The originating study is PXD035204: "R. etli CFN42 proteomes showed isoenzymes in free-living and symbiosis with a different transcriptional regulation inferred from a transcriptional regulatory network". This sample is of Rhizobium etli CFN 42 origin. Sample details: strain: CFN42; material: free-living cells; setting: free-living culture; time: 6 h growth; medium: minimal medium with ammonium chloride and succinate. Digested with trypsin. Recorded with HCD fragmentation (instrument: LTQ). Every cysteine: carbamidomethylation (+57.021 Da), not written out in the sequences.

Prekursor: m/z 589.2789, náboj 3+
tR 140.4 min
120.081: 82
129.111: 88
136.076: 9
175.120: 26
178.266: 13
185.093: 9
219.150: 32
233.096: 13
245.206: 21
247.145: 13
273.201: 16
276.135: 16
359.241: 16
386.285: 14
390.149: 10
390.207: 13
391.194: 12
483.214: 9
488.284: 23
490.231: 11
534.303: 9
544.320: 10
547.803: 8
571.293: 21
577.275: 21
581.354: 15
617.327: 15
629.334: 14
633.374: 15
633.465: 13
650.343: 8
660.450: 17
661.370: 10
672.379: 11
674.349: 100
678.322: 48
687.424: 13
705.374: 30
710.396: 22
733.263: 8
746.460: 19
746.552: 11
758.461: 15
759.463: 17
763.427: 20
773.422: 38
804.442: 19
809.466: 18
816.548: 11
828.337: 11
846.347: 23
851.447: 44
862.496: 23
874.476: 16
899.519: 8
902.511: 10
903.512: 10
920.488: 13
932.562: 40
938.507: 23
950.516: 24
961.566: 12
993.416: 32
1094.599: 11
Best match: FDDMHSLFVGEEALR
Match probability: 99%
Alternatives: none
Modified residues: none; Theoretical neutral mass: 1764.8141 Da; Matched intensity: 30%; Cleavages seen: 9 of 14; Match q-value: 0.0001; Source protein: Polysaccharide inhibition protein (RHE_PD00258, Q8KLE5); Taxon: Rhizobium etli
Matched peaks: 120.081 is F immonium, 175.120 is y1, 359.241 is y3, 488.284 is y4, 617.327 is y5, 629.334 is y11(2+), 674.349 is y6, 733.263 is b6, 773.422 is y7, 828.337 is b7-H2O, 846.347 is b7, 920.488 is y8, 993.416 is b8